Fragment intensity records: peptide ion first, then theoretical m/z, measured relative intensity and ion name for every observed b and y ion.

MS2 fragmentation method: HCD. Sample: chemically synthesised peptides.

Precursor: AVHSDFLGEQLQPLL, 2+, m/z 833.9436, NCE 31
{342.239, 100%} = y3
{1325.648, 41%} = b12
{1084.506, 30%} = b10
{770.383, 25%} = b7
{245.186, 21%} = y2
{956.447, 20%} = b9
{1197.590, 20%} = b11
{657.299, 16%} = b6
{542.757, 11%} = b10^2
{827.405, 10%} = b8
{478.727, 9%} = b9^2
{510.231, 8%} = b5
{308.172, 7%} = b3
{599.299, 6%} = b11^2
{395.204, 4%} = b4
{470.297, 4%} = y4
{711.854, 3%} = b13^2
{132.102, 2%} = y1
{663.328, 2%} = b12^2
{414.206, 1%} = b8^2

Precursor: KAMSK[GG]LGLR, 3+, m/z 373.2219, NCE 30
{345.224, 100%} = y3
{458.309, 56%} = y4
{175.119, 19%} = y1
{418.212, 9%} = b4
{288.203, 8%} = y2
{331.180, 6%} = b3
{200.139, 4%} = b2
{787.478, 4%} = y6
{394.243, 3%} = y6^2
{660.350, 3%} = b5
{229.658, 2%} = y4^2
{700.446, 2%} = y5

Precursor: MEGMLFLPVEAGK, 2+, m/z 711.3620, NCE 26
{860.488, 100%} = y8
{600.335, 75%} = y6
{973.572, 60%} = y9
{318.112, 51%} = b3
{713.419, 50%} = y7
{1161.634, 45%} = y11
{261.090, 33%} = b2
{449.152, 18%} = b4
{562.236, 11%} = b5
{709.305, 9%} = b6
{275.171, 7%} = y3
{404.214, 7%} = y4
{822.389, 7%} = b7
{1104.612, 7%} = y10
{204.134, 5%} = y2
{1290.676, 5%} = y12

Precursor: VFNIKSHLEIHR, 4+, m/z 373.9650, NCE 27
{465.261, 100%} = y11^3
{510.291, 92%} = y8^2
{175.119, 77%} = y1
{554.305, 77%} = y4
{566.833, 77%} = y9^2
{425.262, 54%} = y3
{623.854, 49%} = y10^2
{416.239, 48%} = y10^3
{667.389, 45%} = y5
{891.480, 34%} = y7
{312.178, 31%} = y2
{334.198, 14%} = y5^2
{402.727, 12%} = y6^2
{446.243, 11%} = y7^2

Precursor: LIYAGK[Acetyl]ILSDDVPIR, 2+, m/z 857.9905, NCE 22
{385.256, 100%} = y3
{744.906, 67%} = y13^2
{914.494, 58%} = y8
{801.410, 48%} = y7
{1027.578, 41%} = y9
{1330.725, 41%} = b12
{688.403, 35%} = b6
{1254.705, 31%} = y11
{1325.742, 21%} = y12
{714.378, 17%} = y6
{227.175, 16%} = b2
{390.239, 16%} = b3
{484.324, 13%} = y4
{461.276, 12%} = b4
{1488.806, 11%} = y13
{1197.684, 10%} = y10
{599.351, 8%} = y5
{1231.657, 8%} = b11
{1001.603, 7%} = b9
{175.119, 6%} = y1
{518.297, 4%} = b5
{663.375, 4%} = y12^2
{1116.630, 4%} = b10
{627.856, 2%} = y11^2
{1540.862, 2%} = b14

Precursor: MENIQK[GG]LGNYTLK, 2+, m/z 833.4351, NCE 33
{375.133, 100%} = b3
{695.372, 85%} = y6
{808.456, 80%} = y7
{1050.594, 60%} = y8
{1178.653, 45%} = y9
{261.090, 42%} = b2
{1291.737, 21%} = y10
{361.245, 20%} = y3
{488.217, 18%} = b4
{147.113, 15%} = y1
{524.308, 15%} = y4
{260.197, 10%} = y2
{638.351, 10%} = y5
{646.372, 9%} = y10^2

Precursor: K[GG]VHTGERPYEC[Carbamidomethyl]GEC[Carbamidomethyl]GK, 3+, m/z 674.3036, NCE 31
{840.349, 100%} = y14^2
{771.819, 43%} = y13^2
{829.373, 25%} = b13^2
{721.295, 22%} = y12^2
{364.165, 17%} = y3
{889.883, 15%} = y15^2
{342.214, 14%} = b2
{204.134, 10%} = y2
{479.272, 10%} = b3
{909.388, 10%} = b14^2
{937.899, 10%} = b15^2
{147.113, 8%} = y1
{461.746, 8%} = b7^2
{1099.418, 8%} = y9
{628.263, 6%} = y10^2
{764.852, 6%} = b12^2
{550.229, 4%} = y5

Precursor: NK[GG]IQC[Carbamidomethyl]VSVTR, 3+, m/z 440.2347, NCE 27
{462.267, 100%} = y4
{561.336, 18%} = y5
{721.366, 15%} = y6
{375.235, 13%} = y3
{758.361, 13%} = b5
{357.188, 11%} = b2
{598.331, 10%} = b4
{276.167, 9%} = y2
{175.119, 7%} = y1
{470.272, 7%} = b3
{299.669, 5%} = b4^2
{361.187, 2%} = y6^2
{379.684, 2%} = b5^2
{849.425, 2%} = y7
{857.430, 2%} = b6
{231.637, 1%} = y4^2
{425.216, 1%} = y7^2
{522.269, 1%} = b8^2

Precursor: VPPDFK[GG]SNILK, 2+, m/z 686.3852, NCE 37
{1175.642, 100%} = y9
{636.851, 89%} = y10^2
{147.113, 42%} = y1
{588.325, 41%} = y9^2
{260.197, 33%} = y2
{197.128, 31%} = b2
{963.562, 23%} = y7
{1078.589, 22%} = y8
{574.356, 19%} = y5
{816.494, 12%} = y6
{487.324, 8%} = y4
{1272.695, 7%} = y10
{373.281, 4%} = y3

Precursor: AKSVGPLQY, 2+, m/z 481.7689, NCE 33
{182.081, 100%} = y1
{443.261, 62%} = b5
{653.398, 49%} = b7
{200.139, 31%} = b2
{310.140, 28%} = y2
{781.457, 24%} = b8
{270.661, 22%} = b6^2
{540.314, 20%} = b6
{386.240, 19%} = b4
{577.298, 16%} = y5
{287.171, 11%} = b3
{520.277, 11%} = y4
{327.203, 10%} = b7^2
{391.232, 7%} = b8^2
{423.224, 3%} = y3
{891.493, 3%} = y8

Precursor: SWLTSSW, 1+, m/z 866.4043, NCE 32
{274.119, 100%} = b2
{292.129, 29%} = y2
{387.203, 28%} = b3
{205.097, 19%} = y1
{488.250, 15%} = b4
{379.161, 5%} = y3
{480.209, 5%} = y4
{575.282, 4%} = b5

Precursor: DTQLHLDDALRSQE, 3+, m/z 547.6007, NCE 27
{712.860, 100%} = y12^2
{648.831, 75%} = y11^2
{217.082, 70%} = b2
{632.336, 64%} = y5
{592.289, 62%} = y10^2
{148.060, 58%} = y1
{519.252, 55%} = y4
{747.371, 42%} = b13^2
{639.826, 29%} = b11^2
{703.373, 23%} = y6
{933.427, 20%} = y8
{818.400, 19%} = y7
{938.421, 16%} = b8
{1046.511, 16%} = y9
{345.140, 14%} = b3
{1009.458, 14%} = b9
{595.283, 13%} = b5
{683.341, 12%} = b12^2
{469.714, 10%} = b8^2
{763.384, 10%} = y13^2
{412.201, 9%} = b7^2
{823.394, 9%} = b7
{505.233, 7%} = b9^2
{363.151, 6%} = y3
{458.225, 6%} = b4
{708.367, 6%} = b6
{316.672, 4%} = y5^2
{352.190, 3%} = y6^2
{354.687, 3%} = b6^2
{1183.570, 3%} = y10
{276.119, 1%} = y2
{298.145, 1%} = b5^2
{523.759, 1%} = y9^2